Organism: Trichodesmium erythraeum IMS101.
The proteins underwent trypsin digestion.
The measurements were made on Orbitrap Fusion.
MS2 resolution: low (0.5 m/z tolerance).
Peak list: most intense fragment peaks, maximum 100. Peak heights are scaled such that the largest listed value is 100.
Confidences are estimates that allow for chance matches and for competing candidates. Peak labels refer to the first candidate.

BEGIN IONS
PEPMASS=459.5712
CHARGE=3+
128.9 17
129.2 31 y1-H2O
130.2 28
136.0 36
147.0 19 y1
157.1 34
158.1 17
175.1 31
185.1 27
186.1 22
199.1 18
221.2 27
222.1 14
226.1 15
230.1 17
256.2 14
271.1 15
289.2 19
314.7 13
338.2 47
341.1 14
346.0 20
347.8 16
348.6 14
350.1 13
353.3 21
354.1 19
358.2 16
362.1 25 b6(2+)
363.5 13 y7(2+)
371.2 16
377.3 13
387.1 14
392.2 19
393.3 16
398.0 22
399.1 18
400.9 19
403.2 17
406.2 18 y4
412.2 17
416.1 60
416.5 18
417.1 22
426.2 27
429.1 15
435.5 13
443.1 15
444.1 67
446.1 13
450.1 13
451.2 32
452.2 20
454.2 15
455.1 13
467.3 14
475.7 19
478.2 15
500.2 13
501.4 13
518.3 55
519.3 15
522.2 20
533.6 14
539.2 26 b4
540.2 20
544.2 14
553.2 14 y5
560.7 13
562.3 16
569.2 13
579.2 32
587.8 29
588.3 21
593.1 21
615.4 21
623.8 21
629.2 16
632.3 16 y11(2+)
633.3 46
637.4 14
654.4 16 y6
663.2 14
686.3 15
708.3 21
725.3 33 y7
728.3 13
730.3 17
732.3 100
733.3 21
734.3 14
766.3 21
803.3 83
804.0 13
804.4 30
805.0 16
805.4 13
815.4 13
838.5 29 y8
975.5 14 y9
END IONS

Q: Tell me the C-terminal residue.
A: K, lysine.

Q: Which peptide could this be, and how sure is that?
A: LC(+57.02)QHLATFTGTK
Conf.: almost certain

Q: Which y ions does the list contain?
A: y1, y4, y5, y6, y7, y8, y9 and y11.

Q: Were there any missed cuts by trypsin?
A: No, none.

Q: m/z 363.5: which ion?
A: At m/z 363.5 the ion is y7(2+), which denotes the last 7 residues (ATFTGTK), charge 2+.

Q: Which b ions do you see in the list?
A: b4 and b6.